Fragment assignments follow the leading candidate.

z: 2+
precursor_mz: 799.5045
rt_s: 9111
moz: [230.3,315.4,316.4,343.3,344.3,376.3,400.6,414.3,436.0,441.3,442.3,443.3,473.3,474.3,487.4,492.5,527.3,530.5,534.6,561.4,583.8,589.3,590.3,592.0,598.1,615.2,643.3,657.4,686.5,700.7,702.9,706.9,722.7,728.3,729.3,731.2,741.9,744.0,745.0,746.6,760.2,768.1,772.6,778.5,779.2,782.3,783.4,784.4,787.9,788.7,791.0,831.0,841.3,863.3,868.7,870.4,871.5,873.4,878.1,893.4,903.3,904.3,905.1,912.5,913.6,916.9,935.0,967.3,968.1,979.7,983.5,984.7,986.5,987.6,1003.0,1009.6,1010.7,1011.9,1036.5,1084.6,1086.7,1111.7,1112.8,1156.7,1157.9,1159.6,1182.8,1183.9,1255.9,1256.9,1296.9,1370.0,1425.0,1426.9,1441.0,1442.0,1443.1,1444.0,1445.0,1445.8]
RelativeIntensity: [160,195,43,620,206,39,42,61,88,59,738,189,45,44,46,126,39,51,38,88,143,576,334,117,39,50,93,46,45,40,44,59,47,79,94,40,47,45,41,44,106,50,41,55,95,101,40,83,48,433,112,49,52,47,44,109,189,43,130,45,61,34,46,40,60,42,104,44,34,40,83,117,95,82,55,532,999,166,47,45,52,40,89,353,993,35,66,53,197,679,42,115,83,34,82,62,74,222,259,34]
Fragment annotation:
  487.4 y4+
  615.2 y5+ +Q
  912.5 y8+ +LAL
  1009.6 y9+ +P
  1156.7 y10+ +F
  1255.9 y11+ +V
  343.3 b1+ +(+229.16)-L
  442.3 b2+ +V
  589.3 b3+ +F
  686.5 b4+ +P
  870.4 b6+ +LA
  983.5 b7+ +L
  1111.7 b8+ +Q
  1182.8 b9+ +A
  315.4 a1+
  414.3 a2+
  561.4 a3+
  443.3 b2+ isotope
  1183.9 b9+ isotope
Potential peptides:
* (+229.16)-LVFPLALQALQR: 0.99
PTMs: a TMT 6/10/11-plex tag on the N-terminus | Formula: C73[13C]4H129N18[15N]O17 | Precursor error: +1.6 ppm | Matched intensity: 31% | Bonds covered: 8 of 11 | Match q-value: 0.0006 | Species: Paratrimastix pyriformis

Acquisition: This one is from Paratrimastix pyriformis. Enzyme used for proteolysis: trypsin. Setup: Orbitrap Fusion, CID. Fragment m/z values are accurate only to about 0.5.